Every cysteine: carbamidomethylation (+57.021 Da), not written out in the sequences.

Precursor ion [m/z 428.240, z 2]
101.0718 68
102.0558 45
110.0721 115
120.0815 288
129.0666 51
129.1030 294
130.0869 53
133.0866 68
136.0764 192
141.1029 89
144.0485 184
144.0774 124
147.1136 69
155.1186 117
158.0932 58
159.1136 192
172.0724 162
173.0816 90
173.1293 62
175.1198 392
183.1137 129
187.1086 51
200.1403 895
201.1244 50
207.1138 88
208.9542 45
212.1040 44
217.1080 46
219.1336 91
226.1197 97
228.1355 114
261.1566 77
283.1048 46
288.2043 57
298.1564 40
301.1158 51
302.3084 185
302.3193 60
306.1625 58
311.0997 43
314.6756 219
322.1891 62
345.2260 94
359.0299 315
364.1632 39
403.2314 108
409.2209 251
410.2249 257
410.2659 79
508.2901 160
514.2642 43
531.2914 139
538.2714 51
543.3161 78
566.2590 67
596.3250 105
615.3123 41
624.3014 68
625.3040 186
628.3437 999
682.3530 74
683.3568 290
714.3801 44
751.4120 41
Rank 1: NIPQIDR - moderate; or NLPDQLR - very low
Another sequence also explains some of the peaks.
What each peak is, assuming the first: y1+ = 175.12 | y3+ = 403.23 | y4+ = 531.29 | y5+ = 628.34 | y5++ = 314.68 | b2+ = 228.14 | y1-NH3+ = 158.09 | y4-NH3+ = 514.26 | y5-NH3++ = 306.16 | a2+ = 200.14 | imm(Q) = 101.07

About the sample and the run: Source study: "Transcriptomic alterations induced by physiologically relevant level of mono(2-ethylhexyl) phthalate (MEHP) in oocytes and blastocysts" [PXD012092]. The origin of the sample is Bos taurus. Experimental condition: material: in vitro matured oocytes (pool of 200). The protease here was trypsin. Measurements were performed with Q Exactive as the instrument.